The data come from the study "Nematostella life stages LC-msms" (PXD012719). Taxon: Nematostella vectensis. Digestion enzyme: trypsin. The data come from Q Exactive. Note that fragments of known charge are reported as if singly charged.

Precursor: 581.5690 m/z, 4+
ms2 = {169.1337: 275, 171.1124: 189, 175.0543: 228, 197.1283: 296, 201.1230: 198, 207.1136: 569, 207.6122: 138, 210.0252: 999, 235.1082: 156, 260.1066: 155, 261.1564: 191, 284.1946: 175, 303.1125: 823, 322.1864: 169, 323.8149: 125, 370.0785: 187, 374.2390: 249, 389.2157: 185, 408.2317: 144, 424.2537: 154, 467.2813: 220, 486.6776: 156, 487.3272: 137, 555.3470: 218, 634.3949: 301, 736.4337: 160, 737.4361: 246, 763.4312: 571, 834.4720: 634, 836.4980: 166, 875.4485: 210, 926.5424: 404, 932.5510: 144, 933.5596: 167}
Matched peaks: [(834.4720, "y_7"), (763.4312, "y_6"), (634.3949, "y_5"), (374.2390, "y_3"), (555.3470, "b_6"), (261.1564, "y_2"), (171.1124, "b_2"), (284.1946, "b_3"), (487.3272, "y_4")]
Potential peptides: {"VALITGITGQDGSYLAEFLLNK": 0.90}
Mods: none
Chemical formula: C106H171N25O33
Theoretical neutral mass: 2322.2471 Da
Precursor error: -0.1 ppm
Bonds covered: 9 of 21
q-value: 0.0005
Protein: GDP-mannose 4,6-dehydratase (NEMVEDRAFT_v1g248392, A7T0R9)
Residues: 11-32
Organism: Nematostella vectensis
Observed mass: 2322.247 Da